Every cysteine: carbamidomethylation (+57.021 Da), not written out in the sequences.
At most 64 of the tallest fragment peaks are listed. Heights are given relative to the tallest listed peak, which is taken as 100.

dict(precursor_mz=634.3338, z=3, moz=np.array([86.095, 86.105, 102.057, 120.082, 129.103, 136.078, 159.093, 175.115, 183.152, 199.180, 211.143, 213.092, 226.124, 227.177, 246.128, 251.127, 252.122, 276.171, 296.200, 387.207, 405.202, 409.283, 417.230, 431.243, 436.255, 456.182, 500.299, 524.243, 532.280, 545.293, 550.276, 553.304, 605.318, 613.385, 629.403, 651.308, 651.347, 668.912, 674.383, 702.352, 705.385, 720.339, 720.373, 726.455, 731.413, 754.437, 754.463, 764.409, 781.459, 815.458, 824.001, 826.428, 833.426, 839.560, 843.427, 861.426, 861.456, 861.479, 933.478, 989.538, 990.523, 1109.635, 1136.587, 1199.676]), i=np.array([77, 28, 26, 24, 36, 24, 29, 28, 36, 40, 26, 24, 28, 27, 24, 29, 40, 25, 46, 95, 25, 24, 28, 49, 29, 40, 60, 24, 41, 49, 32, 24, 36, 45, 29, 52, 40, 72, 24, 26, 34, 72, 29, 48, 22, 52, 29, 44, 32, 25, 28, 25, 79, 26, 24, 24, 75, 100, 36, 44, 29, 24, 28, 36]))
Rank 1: LLCLLPDNELDSLEEK - near certain
Monoisotopic mass: 1899.9499 Da
Explained intensity: 26%
Measured neutral mass: 1899.980 Da
Ions assigned:
86.095  immonium L/I
129.103  y1-H2O
199.180  a2
227.177  b2
251.127  y4-NH3^2
387.207  b3
405.202  y3
500.299  b4
605.318  y5
613.385  b5
720.339  y6
833.426  y7

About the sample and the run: The sample was taken from Homo sapiens. Human dermal fibroblast proteome digested, analysed without prefractionation on a two-meter-long monolithic silica C18 capillary column coupled to a TripleTOF 5600; searched with ProteinPilot, X!Tandem and Comet at 1% FDR. The peptides come from proteins digested with trypsin. MS used: TripleTOF 5600.